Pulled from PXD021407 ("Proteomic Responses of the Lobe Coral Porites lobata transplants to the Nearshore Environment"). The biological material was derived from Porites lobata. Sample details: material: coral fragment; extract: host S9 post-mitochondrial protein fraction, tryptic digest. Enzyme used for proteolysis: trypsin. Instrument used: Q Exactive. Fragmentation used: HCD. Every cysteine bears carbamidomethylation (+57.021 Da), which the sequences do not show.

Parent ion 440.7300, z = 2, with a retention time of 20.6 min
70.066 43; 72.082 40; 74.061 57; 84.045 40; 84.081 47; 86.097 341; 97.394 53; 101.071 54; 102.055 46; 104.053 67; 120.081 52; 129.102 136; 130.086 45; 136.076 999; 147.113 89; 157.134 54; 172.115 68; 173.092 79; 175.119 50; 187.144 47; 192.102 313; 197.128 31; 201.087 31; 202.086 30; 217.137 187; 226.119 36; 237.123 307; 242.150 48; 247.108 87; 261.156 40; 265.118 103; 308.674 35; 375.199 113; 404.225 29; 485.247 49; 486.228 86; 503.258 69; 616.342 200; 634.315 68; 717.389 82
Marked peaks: imm. Y at 136.08, imm. L/I at 86.10, a2 at 237.12, y5 at 616.34, y1-H2O at 129.10, y3 at 375.20, b2 at 265.12, y1 at 147.11, b2-H2O at 247.11, y4-NH3 at 486.23, y6 at 717.39, y4 at 503.26, imm. T at 74.06, imm. Q at 101.07, y4-H2O at 485.25, int(IQ) at 242.15, imm. K-NH3 at 84.08, y1-NH3 at 130.09, imm. Q-NH3 at 84.05, y2 at 261.16, y5(2+) at 308.67
Proposed sequence: YTIQNNK (99%)
Mods: none; Elemental formula: C38H61N11O13; Calculated mass: 879.4450 Da; Precursor mass error: +0.5 ppm; Explained intensity: 70%; Protein match: Aldose 1-epimerase (PLOB_00041538, A0ABN8PCU3); Residues: 20-26; Measured neutral mass: 879.445 Da